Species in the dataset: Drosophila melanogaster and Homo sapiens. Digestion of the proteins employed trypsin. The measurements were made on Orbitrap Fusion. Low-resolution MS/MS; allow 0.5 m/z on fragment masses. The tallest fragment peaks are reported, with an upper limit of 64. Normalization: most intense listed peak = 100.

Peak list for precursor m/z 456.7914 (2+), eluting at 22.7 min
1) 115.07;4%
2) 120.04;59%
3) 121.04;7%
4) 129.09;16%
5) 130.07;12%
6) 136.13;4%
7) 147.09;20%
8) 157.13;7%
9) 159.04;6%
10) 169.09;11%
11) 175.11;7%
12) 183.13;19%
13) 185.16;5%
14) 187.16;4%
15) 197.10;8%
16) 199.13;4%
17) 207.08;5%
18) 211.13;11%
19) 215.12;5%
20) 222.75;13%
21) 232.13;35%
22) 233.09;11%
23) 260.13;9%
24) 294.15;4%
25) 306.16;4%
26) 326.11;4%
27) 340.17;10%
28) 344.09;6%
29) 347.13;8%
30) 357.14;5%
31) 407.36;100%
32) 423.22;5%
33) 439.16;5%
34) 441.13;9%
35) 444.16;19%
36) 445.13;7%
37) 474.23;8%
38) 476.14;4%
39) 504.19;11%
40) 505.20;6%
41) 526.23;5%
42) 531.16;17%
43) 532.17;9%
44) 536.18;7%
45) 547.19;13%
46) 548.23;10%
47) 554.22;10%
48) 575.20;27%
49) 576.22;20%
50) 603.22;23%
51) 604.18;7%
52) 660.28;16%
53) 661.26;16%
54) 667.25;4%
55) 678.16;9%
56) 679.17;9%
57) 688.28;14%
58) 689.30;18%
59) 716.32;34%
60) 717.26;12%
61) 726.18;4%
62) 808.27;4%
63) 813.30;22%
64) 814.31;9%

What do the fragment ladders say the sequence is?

From precursor m/z 456.7914 and charge 2+, the neutral mass comes to 911.568 Da.

y ladder, starting at 19.018 for water plus a proton, read from the C-terminus:
y1 147.09: +128.07 = K/Q
y2 260.13: +113.04 = L/I
y4 474.23: +214.10 = a gap that could be D + V, or L/I + T
y5 603.22: +128.99 = E
y6 716.32: +113.10 = L/I
y7 813.30: +96.98 = P
Step from the final y ion to the whole peptide (MH+): 99.28 = V

The b series goes from the N-terminus, and its starting value is a proton (1.007):
b2 197.10: +196.09 = a gap that could be P + V
b4 439.16: +242.06 = a gap that could be E + L/I, or K/Q + N

Partial sequence: VPLE[214.10 Da]L(K/Q). L stands for leucine or isoleucine, which have the same mass.

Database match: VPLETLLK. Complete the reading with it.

- TL: calculated 214.132, observed 214.10
Whole peptide: calculated 911.569 Da, measured 911.568.

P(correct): 99%
Ion assignments: 129.09 = y1-H2O; 147.09 = y1; 169.09 = a2; 197.10 = b2; 260.13 = y2; 407.36 = y7^2+; 439.16 = b4; 474.23 = y4; 603.22 = y5; 604.18 = y5 13C; 716.32 = y6; 717.26 = y6 13C; 813.30 = y7; 814.31 = y7 13C